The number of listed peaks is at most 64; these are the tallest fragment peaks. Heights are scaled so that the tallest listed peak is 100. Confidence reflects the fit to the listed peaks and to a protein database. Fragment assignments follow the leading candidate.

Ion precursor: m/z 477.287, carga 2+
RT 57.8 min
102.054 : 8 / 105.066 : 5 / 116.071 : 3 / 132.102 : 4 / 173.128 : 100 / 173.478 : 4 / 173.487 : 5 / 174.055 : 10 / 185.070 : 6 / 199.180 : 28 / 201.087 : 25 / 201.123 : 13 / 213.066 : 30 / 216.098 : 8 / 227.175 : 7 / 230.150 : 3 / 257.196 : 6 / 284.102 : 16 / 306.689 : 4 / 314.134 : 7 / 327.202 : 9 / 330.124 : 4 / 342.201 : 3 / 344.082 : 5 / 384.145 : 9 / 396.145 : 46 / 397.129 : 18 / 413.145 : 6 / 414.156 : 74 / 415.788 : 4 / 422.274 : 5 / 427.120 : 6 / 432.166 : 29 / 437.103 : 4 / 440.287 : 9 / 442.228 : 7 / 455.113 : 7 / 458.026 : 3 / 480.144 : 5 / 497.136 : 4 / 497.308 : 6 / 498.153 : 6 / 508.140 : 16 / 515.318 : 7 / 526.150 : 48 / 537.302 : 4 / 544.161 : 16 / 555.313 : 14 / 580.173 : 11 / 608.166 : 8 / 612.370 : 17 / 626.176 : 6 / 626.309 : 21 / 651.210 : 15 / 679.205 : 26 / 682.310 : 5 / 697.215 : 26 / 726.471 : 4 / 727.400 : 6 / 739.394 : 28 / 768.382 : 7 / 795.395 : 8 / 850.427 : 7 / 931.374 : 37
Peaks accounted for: 199.180 (a2) | 612.370 (y6) | 515.318 (y5) | 227.175 (b2) | 497.308 (y5-H2O) | 727.400 (y7) | 306.689 (y6++) | 116.071 (y1) | 342.201 (b3)
Top candidate: ILDPTKLGP
Est. probability: 0.90
Calculated monoisotopic mass: 952.5593 Da
Cleavages seen: 4 of 8
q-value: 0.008
Measured neutral mass: 952.559 Da
Order not fixed by the main ion series: T5-G8

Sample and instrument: Material from Homo sapiens was analysed. Conditions of this sample: run type: fraction series; strain: SK-N-MC expressing HLA-A*02:01; material: cells; health: Ewing sarcoma; treatment: untreated; extract: HLA class I peptides (bb7.2 immunoprecipitation); fraction: 7. These are peptides measured without any protease digest. The mass spectrometer was Orbitrap Fusion.